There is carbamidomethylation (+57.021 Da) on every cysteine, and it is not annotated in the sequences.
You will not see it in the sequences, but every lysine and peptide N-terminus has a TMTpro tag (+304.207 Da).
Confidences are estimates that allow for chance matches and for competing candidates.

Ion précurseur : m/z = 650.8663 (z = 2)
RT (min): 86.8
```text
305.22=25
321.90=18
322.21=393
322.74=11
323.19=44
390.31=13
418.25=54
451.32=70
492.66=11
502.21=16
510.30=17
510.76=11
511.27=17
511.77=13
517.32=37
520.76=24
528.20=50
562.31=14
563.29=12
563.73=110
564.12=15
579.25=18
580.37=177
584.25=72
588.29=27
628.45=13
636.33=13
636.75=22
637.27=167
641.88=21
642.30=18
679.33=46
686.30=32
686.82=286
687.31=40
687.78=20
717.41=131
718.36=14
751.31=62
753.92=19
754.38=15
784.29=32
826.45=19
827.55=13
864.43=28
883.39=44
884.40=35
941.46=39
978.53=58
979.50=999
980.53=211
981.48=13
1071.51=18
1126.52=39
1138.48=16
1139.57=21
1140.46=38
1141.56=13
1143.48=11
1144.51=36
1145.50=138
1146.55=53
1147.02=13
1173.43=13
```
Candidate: LVAEFDFR, probability 99%
Bonds covered: 7 of 7
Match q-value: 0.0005
Annotated peaks:
  979.50 b6
  322.21 y2
  980.53 b6 iso1
  717.41 b4
  584.25 y4
  418.25 b1
  883.39 y7
  1126.52 b7
  517.32 b2
  784.29 y6
  864.43 b5
  588.29 b3
  305.22 y2-NH3
  641.88 prec-H2O(2+)
  718.36 b4 iso1

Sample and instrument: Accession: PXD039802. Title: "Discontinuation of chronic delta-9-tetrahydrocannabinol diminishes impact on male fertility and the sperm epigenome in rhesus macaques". The sample derives from Macaca mulatta. Sample details: run type: fraction series; material: seminal fluid; mixed conditions: pre-THC, moderate THC, heavy THC and post-discontinuation samples plus pooled reference. The proteins were cleaved with trypsin. For these measurements the instrument was Orbitrap Fusion. Low-resolution MS/MS; allow 0.5 m/z on fragment masses.